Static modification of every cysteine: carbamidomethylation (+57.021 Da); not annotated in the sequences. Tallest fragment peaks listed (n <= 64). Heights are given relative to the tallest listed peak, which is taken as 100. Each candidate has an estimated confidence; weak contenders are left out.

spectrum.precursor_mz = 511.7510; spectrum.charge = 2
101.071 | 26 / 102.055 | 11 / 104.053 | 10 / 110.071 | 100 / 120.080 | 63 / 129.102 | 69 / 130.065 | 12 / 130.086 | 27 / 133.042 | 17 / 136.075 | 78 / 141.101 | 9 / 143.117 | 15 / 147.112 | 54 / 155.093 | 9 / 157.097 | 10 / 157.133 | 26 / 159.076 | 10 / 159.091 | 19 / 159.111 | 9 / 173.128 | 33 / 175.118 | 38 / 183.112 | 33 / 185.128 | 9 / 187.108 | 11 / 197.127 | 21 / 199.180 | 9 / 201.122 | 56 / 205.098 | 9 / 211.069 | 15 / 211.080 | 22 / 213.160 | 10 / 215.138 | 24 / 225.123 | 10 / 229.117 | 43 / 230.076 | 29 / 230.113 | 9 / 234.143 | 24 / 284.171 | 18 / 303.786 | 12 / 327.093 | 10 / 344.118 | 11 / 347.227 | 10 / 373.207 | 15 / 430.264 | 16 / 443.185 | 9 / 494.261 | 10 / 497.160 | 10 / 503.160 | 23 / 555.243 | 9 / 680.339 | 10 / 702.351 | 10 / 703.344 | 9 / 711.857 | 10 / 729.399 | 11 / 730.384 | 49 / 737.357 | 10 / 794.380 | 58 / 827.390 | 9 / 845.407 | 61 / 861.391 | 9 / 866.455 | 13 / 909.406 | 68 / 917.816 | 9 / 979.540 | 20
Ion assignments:
mz,ion
104.053,Imm-M
129.102,y1-H2O
130.086,y1-NH3
147.112,y1
159.091,Imm-W
201.122,a2
229.117,b2
230.076,DGG internal
234.143,y2
347.227,y3
430.264,y4-CH4SO
494.261,y4
680.339,y5
730.384,y7-CH4SO
737.357,y6
794.380,y7
845.407,y8-CH4SO
909.406,y8
First choice: IDGGWM(+15.99)LSK (prob. 0.99)
Modified residues: oxidation on M6
Chemical formula: C45H71N11O14S
Monoisotopic mass: 1021.4903 Da
From protein: Dehydrogenase/reductase SDR family member 6 (LOC116290964, A0A6P8HG57)

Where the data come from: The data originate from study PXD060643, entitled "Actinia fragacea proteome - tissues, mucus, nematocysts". Material from Actinia fragacea was analysed. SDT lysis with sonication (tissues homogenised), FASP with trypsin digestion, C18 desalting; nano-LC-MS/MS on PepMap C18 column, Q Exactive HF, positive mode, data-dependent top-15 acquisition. Proteolytic enzyme: trypsin. Peptides were fragmented with HCD and the spectra were recorded on Q Exactive HF.